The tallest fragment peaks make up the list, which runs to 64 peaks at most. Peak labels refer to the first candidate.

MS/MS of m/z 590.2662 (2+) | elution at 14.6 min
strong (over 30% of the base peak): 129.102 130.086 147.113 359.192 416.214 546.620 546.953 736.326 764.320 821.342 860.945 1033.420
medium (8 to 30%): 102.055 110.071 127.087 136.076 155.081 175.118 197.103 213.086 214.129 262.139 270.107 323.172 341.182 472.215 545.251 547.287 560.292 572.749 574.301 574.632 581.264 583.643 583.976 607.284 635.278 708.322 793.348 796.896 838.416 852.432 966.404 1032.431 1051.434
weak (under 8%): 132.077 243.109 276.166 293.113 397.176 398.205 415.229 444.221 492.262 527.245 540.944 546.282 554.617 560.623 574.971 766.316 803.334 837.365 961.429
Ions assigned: y1 +K (147.113), y2 +N(deam) (262.139), y3 +P (359.192), y4 +G (416.214), y5 +E (545.251), y6 +Y (708.322), y7 +E (837.365), y8 +E (966.404), b2 +GR (214.129), b4 +EE (472.215), b5 +Y (635.278), b6 +E (764.320), b7 +G (821.342), b9 +PN(deam) (1033.420), y1-H2O (129.102), y1-NH3 (130.086), y3-H2O (341.182), y4-H2O (398.205), y5-H2O (527.245), b2-NH3 (197.103), b7-H2O (803.334), a4 (444.221), a5 (607.284), a6 (736.326), a7 (793.348), parent-H2O^2 (581.264), internal-GP-CO (127.087), internal-GP (155.081), internal-PN(deam) (213.086), internal-GPN(deam) (270.107), internal-EY (293.113), imm E (102.055), imm Y (136.076)
Candidates, best first:
#1 GREEYEGPN(deam)K | 99%
PTMs: deamidation on N9
Backbone bonds with an ion: 8 of 9
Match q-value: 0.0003
Species: Mus musculus
Order not fixed by the main ion series: G1-R2

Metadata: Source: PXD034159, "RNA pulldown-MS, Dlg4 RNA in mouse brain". This sample is of Mus musculus origin. The sample: material: brain lysate; extract: RNA pulldown eluate (biotin elution). Digested with trypsin. Tandem mass spectra were obtained on Q Exactive HF.